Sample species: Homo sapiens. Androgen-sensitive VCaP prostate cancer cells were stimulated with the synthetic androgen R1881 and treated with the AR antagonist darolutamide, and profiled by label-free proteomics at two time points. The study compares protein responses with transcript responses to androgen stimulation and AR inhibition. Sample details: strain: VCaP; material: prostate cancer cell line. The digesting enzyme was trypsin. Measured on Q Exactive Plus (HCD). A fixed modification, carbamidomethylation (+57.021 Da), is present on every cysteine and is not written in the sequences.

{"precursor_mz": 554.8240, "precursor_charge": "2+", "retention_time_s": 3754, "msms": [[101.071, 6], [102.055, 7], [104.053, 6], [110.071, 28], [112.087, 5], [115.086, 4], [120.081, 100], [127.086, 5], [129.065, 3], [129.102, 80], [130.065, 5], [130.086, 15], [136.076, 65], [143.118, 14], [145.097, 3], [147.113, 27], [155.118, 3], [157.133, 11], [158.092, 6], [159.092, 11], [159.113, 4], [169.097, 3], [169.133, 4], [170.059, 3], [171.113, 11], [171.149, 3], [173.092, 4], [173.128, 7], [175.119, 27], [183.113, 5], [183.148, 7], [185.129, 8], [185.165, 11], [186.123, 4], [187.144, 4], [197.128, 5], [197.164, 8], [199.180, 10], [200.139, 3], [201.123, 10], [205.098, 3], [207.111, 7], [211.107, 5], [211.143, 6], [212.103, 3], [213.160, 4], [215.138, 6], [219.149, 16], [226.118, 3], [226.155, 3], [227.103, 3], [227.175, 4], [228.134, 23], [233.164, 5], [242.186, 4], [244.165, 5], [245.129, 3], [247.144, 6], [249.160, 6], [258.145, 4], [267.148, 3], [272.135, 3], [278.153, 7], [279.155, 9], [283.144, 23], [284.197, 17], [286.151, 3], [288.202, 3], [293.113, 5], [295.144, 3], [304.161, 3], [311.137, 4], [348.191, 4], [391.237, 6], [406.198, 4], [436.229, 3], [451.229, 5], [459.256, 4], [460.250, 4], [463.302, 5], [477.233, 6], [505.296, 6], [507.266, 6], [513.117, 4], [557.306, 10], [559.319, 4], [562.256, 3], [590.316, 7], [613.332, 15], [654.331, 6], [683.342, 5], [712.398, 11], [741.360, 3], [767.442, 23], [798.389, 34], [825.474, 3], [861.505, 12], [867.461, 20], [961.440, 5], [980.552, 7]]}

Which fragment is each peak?
E immonium at 102.055, M immonium at 104.053, y1-H2O at 129.102, y1-NH3 at 130.086, Y immonium at 136.076, y1 at 147.113, b2 at 242.186, y2 at 278.153, y3 at 391.237, y5 at 683.342, y7 at 867.461, y8 at 980.552

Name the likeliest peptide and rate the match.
{"KIALYELMK": "99%"}
Probably mixed in: FYGSFAFNR, charge 2, m/z 554.77; its peaks: y1 at 175.119, b2 at 311.137, y3 at 436.229, y4 at 507.266, y5 at 654.331, y7 at 798.389